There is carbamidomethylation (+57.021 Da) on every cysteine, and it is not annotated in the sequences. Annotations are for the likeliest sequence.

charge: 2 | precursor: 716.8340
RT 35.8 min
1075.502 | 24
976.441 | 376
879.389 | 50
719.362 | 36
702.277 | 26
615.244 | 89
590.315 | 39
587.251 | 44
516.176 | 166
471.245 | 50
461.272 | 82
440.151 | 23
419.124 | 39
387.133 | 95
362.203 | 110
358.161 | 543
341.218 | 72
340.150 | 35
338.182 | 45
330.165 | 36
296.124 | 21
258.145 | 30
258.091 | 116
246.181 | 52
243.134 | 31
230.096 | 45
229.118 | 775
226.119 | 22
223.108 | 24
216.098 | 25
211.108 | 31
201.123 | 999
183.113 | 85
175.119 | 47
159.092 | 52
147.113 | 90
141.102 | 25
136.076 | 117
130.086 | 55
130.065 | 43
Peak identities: 147.113: y1 +K, 362.203: y3 +SQ, 461.272: y4 +V, 590.315: y5 +E, 719.362: y6 +E, 879.389: y7 +C, 976.441: y8 +P, 1075.502: y9 +V, 229.118: b2 +N(deam)L, 358.161: b3 +E, 130.086: y1-NH3, 258.145: y2-NH3, 211.108: b2-H2O, 340.150: b3-H2O, 201.123: a2, 330.165: a3, 216.098: int SQ, 230.096: int PC-CO, 243.134: int LE, 258.091: int PC, 387.133: int PCE, 419.124: int CEE, 516.176: int PCEE, 615.244: int PCEEV, 702.277: int PCEEVS
Best candidate: N(deam)LEVPCEEVSQK (0.99)
PTMs: deamidation on N1
Molecular formula: C59H97N15O24S
Explained intensity: 84%
Bond coverage: 9 of 11
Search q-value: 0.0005
Source protein: Alpha-2-macroglobulin (A2M, F6QAD8)
Position in protein: 282-293
Protein's organism: Equus caballus
Neutral mass: 1431.653 Da

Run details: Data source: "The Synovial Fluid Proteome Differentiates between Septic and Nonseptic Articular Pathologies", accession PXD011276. Sample source (organism): Equus caballus. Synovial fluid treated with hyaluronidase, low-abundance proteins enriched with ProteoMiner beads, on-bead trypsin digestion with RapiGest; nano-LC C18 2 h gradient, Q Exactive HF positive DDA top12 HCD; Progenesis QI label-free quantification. Protein digestion was performed with trypsin.